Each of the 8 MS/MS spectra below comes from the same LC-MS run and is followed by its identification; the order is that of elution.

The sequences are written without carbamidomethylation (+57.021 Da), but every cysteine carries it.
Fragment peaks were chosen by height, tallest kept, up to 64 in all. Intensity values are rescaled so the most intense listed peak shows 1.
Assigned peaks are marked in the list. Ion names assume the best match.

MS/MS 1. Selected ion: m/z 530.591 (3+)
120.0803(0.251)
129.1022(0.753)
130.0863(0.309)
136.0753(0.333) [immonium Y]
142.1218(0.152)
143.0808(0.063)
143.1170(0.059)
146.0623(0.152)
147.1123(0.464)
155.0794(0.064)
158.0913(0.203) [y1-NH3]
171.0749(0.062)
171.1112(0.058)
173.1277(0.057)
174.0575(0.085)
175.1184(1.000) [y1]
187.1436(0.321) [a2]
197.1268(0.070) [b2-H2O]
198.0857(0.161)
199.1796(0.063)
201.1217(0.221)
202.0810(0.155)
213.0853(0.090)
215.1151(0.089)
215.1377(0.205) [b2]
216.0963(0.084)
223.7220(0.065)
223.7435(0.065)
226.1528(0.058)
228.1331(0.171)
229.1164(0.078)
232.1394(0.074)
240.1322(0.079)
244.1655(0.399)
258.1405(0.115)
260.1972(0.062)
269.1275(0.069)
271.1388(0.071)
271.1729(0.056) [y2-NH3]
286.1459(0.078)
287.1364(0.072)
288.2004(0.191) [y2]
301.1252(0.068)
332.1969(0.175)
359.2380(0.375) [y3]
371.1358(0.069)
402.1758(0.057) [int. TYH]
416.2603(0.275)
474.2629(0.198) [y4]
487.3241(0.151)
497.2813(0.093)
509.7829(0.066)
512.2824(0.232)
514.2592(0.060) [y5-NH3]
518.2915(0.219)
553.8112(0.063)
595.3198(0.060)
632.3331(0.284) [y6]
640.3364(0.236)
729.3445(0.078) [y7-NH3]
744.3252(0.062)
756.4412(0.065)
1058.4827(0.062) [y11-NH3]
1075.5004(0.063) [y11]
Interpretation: ITYHGGNTNTGDALR
Reliability: almost certain, 99%
Residues the ladder does not order: I1-T2, Y3-H4, G5-N9, T10-G11

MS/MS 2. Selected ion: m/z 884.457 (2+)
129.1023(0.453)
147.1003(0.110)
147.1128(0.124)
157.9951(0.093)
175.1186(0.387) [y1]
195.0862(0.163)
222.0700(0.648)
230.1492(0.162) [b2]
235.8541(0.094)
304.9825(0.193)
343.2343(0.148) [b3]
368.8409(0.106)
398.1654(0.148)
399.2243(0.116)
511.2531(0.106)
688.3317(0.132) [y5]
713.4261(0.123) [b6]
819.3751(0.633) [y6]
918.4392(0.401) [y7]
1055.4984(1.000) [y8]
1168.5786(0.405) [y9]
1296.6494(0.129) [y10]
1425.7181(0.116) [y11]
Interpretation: TKLEQLHVMQEQQR
Reliability: almost certain, 98%
Residues the ladder does not order: T1-K2, Q10-Q13

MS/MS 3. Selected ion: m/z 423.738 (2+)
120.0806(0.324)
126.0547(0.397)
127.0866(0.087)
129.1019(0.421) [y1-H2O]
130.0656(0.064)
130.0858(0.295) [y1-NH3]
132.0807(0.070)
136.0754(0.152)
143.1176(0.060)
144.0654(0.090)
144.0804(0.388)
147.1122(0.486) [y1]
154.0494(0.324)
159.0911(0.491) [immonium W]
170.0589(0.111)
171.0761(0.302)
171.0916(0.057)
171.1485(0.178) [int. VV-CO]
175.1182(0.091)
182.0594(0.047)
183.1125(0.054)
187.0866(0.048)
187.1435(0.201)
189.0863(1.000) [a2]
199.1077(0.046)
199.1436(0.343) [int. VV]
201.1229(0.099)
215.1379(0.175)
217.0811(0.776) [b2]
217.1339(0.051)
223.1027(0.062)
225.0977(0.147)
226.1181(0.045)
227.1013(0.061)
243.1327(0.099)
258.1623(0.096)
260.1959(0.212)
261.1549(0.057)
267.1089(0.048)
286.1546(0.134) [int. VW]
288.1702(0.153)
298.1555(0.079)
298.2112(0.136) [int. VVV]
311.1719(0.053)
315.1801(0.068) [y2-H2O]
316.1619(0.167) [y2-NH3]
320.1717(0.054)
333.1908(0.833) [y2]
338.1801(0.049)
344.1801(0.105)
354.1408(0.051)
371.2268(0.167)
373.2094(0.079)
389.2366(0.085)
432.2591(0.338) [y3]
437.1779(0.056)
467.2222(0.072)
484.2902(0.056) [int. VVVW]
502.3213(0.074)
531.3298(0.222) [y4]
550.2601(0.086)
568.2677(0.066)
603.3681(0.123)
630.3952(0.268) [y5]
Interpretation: SEVVVWK
Reliability: almost certain, 99%
Residues the ladder does not order: S1-E2
Likely co-fragmented peptide: LSHETVTIELK (3+), giving b2 201.1229, y2 260.1959, b3 338.1801, y3 389.2366, b4 467.2222, y4 502.3213, b5 568.2677, y5 603.3681

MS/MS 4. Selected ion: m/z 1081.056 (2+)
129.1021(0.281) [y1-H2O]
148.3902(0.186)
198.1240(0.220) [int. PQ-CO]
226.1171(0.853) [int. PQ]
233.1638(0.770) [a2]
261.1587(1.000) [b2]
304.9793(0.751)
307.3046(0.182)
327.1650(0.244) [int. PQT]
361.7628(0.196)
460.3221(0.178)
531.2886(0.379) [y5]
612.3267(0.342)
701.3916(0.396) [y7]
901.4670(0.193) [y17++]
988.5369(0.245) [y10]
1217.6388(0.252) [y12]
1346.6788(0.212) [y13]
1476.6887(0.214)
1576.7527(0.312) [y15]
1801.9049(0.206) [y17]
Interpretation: IFVPQTEETQSTVAVNQAAK
Reliability: highly likely, 90%
Residues the ladder does not order: I1-F2, P4-Q5, T6-E7, T9-Q10, S11-V13, A14-V15, N16-K20

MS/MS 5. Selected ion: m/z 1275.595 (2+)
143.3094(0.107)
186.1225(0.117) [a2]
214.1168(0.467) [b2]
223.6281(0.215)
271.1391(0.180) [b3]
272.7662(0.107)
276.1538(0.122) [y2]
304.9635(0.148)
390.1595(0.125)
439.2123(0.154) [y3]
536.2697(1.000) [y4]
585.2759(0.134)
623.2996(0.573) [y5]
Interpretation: NVGFATNNSEHITYLEHSPYEK
Reliability: highly likely, 90%
Residues the ladder does not order: N1-V2, F4-H17, E21-K22

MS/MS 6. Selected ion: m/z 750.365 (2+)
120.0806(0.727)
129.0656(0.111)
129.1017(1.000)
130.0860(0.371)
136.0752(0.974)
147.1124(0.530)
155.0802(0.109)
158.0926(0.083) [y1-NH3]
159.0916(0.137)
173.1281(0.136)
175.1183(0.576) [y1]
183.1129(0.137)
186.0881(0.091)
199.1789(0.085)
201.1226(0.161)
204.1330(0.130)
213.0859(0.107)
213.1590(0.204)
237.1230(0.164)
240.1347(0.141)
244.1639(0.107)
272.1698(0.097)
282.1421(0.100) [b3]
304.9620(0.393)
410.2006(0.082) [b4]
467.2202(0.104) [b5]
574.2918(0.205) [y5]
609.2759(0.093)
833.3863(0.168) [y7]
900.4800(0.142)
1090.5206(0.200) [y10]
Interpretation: [Gln->pyro-Glu]-QGLQGSLCVAEQAR
Reliability: highly likely, 90%
Residues the ladder does not order: Q1-L3, S6-L7, C8-V9, A10-A13

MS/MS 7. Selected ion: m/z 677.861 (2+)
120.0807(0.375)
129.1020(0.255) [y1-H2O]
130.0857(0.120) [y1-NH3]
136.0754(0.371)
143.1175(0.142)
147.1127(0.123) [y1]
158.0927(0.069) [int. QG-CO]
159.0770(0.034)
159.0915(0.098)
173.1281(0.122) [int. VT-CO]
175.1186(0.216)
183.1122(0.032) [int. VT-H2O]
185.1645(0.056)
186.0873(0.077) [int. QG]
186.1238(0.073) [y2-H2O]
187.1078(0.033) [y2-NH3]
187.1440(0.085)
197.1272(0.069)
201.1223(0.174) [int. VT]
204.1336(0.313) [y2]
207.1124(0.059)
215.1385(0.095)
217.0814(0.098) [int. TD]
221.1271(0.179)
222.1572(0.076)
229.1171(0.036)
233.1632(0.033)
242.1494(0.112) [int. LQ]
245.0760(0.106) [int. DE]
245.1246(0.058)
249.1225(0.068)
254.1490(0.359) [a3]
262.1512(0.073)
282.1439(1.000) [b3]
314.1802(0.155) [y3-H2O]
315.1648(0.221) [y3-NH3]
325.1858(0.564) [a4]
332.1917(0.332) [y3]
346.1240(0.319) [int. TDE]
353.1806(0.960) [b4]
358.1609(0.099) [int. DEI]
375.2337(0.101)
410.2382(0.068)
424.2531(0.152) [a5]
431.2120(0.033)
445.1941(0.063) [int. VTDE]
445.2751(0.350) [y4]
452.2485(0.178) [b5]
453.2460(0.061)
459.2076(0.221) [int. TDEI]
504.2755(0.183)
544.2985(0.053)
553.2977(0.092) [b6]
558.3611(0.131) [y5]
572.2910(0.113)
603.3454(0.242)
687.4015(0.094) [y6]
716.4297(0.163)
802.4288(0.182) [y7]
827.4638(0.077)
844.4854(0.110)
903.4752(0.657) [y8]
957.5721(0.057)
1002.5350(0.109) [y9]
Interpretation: [Gln->pyro-Glu]-QGLAVTDEILQGK
Reliability: almost certain, 99%
Residues the ladder does not order: Q1-L3

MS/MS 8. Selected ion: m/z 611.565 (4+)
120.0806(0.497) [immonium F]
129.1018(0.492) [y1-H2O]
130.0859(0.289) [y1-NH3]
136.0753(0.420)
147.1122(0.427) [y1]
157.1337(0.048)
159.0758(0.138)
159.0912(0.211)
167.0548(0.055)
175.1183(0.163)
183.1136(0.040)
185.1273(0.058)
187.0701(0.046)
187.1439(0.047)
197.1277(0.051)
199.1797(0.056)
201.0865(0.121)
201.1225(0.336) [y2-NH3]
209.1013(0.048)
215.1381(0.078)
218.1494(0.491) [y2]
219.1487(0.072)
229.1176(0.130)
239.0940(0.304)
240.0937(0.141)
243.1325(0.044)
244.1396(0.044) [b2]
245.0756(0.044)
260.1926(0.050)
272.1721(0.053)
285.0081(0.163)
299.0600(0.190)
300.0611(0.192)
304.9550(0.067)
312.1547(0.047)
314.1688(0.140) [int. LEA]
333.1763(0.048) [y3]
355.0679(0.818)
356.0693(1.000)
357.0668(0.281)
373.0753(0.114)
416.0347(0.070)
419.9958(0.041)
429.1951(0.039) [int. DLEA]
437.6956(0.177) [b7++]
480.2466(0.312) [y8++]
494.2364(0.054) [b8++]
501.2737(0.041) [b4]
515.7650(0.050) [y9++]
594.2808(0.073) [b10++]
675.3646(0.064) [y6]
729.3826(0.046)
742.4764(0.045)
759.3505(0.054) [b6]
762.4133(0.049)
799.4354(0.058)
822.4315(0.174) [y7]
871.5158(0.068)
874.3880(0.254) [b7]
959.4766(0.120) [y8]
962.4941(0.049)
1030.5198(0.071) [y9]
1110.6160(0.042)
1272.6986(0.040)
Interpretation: SRKEEEDLEALIAHFQTLDAK
Reliability: almost certain, 99%
Residues the ladder does not order: S1-R2, K3-E4, E9-A10, Q16-L18

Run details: Derived from Mus musculus. Recorded for this sample: material: male germ cells; fraction: fraction 2. The sample was digested using trypsin. The peptide ions were fragmented by HCD; the mass spectrometer was Q Exactive HF.